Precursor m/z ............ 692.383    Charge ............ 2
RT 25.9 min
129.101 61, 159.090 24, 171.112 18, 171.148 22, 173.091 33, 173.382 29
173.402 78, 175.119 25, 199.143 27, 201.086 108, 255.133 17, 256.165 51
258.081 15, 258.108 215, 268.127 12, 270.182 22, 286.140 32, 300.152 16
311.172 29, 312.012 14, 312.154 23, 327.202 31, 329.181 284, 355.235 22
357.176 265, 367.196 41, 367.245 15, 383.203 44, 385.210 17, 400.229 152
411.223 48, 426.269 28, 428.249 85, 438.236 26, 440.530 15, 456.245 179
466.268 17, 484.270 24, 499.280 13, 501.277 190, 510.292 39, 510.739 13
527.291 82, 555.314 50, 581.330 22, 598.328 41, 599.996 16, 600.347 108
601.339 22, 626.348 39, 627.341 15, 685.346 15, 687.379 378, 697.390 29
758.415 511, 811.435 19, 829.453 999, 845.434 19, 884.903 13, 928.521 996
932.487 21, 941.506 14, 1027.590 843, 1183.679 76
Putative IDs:
- AEGVVVAASVTPQR: 0.99
Mods: none
Calculated mass: 1382.7518 Da
Explained intensity: 87%
Bond coverage: 11 of 13
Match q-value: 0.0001
Protein match: Putative oxidoreductase (FEAC_05060, A0A0D8FWX2)
Residues: 129-142
Species: Ferrimicrobium acidiphilum
Peaks accounted for: {"171.112": "int VA", "171.148": "int VV-CO", "173.091": "a2", "175.119": "y1", "199.143": "int VV", "201.086": "b2", "256.165": "int GVV", "258.108": "b3", "268.127": "int EGV-H2O", "270.182": "int VVA", "286.140": "int EGV", "329.181": "a4", "355.235": "int GVVV", "357.176": "b4", "383.203": "y3-NH3", "385.210": "int EGVV", "400.229": "y3", "428.249": "a5", "438.236": "b5-H2O", "456.245": "b5", "501.277": "y4", "555.314": "b6", "600.347": "y5", "626.348": "b7", "687.379": "y6", "697.390": "b8", "758.415": "y7", "811.435": "y8-H2O", "829.453": "y8", "928.521": "y9", "1027.590": "y10", "1183.679": "y12"}

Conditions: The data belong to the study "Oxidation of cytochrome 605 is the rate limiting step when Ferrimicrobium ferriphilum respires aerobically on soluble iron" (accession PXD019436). Biological source: Ferrimicrobium acidiphilum DSM 19497. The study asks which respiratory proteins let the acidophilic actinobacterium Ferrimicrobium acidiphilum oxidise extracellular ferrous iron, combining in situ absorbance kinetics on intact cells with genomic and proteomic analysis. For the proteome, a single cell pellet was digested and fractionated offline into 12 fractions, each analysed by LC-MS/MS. Sample details: run type: fraction series; strain: DSM 19497; material: cells; fraction: basic reverse phase fraction 06. The enzyme used for digestion was trypsin. How were the spectra acquired? On Orbitrap Fusion, using HCD.